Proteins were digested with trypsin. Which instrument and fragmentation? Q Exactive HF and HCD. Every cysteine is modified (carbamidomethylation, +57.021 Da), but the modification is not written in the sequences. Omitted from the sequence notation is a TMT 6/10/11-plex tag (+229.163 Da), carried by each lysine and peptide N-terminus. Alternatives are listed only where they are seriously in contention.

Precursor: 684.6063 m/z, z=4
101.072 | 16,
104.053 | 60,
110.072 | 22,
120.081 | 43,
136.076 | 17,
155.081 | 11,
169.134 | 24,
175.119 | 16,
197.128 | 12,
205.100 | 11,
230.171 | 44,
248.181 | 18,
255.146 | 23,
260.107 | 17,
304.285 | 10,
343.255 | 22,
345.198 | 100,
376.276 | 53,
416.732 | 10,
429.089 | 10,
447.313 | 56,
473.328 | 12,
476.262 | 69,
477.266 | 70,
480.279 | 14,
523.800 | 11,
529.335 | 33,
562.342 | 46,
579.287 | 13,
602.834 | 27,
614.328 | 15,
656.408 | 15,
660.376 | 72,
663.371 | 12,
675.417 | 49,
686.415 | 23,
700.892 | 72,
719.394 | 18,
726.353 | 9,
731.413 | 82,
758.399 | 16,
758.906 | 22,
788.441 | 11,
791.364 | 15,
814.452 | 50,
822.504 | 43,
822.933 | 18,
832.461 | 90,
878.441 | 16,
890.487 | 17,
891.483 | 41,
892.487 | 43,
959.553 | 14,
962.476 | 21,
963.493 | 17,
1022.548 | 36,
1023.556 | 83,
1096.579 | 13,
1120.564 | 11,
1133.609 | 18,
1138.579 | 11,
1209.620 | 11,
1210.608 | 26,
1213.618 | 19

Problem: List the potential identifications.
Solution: LWMATMQEDPVASSHFIDAK [99%]

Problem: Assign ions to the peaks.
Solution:
832.461	b5
731.413	b4
700.892	y11^2+
660.376	b3
104.053	imm(M)
447.313	y2
376.276	y1
814.452	b5-H2O
675.417	y4
562.342	y3
230.171	intact tag
120.081	imm(F)
822.504	y5
529.335	b2
602.834	y9^2+
169.134	int. PV-CO
110.072	imm(H)
758.906	y12^2+ 13C
343.255	b1
822.933	y13^2+
1133.609	y8
963.493	b6
260.107	int. MQ
758.399	y12^2+
101.072	imm(Q)
878.441	y14-NH3^2+
959.553	y6
480.279	y6^2+
579.287	int. PVASSH
197.128	int. PV
523.800	y7^2+

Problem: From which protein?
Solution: Glutathione S-transferase omega-1 (Gsto1, Q9Z339), residues 201 to 220.

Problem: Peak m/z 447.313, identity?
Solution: The ion y2 accounts for m/z 447.313: the last 2 residues (AK), charge 1+.